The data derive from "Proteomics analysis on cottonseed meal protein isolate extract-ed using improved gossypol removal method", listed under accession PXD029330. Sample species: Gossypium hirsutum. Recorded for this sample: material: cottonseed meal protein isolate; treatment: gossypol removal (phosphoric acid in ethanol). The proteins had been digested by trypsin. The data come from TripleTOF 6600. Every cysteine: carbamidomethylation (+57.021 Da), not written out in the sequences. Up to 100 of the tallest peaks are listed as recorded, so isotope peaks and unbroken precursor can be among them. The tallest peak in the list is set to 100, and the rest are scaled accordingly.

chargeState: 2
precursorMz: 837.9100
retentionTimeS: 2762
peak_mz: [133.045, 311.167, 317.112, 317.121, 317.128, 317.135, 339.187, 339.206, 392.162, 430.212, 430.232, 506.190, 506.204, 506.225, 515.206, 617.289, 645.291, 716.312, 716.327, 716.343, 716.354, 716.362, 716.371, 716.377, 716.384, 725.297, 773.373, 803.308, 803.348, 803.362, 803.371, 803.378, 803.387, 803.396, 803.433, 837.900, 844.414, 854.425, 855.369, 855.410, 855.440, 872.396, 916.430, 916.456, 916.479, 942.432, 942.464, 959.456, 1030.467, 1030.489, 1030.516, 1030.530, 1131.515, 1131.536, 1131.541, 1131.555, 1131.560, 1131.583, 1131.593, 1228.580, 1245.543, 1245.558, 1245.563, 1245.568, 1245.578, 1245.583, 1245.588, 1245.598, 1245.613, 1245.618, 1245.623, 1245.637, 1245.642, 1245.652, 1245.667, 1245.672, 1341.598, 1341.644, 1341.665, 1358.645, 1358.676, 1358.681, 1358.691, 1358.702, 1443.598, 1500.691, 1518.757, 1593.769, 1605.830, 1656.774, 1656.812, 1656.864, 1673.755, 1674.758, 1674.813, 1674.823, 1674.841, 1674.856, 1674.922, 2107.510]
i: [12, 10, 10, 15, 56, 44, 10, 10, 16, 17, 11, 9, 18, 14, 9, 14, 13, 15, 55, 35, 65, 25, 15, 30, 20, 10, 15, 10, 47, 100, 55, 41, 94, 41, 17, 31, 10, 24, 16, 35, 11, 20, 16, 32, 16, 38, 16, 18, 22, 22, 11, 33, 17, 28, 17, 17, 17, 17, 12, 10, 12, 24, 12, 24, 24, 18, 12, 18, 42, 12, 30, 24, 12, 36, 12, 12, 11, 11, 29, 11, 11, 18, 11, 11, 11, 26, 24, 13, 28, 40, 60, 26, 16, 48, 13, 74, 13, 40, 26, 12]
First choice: GVCINTNISPLNCGR (99%)
Modified residues: only the fixed ones | Molecular formula: C67H115N23O23S2 | Calculated mass: 1673.7978 Da | Error: +4.6 ppm | Matched intensity: 24% | Cleavages seen: 9 of 14 | Precursor neutral mass: 1673.805 Da | Order taken from the database: G1-C3, P10-L11, N12-G14
Peak identities: 317.13 -> b3 | 430.21 -> b4 | 506.20 -> y4 | 645.29 -> b6 | 716.35 -> y6 | 803.39 -> y7 | 837.90 -> p^2+ | 854.43 -> b8-H2O | 855.41 -> b8-NH3 | 916.46 -> y8 | 942.43 -> b9-NH3 | 959.46 -> b9 | 1030.52 -> y9 | 1131.56 -> y10 | 1228.58 -> y11-NH3 | 1245.60 -> y11 | 1341.67 -> y12-NH3 | 1358.68 -> y12 | 1500.69 -> b14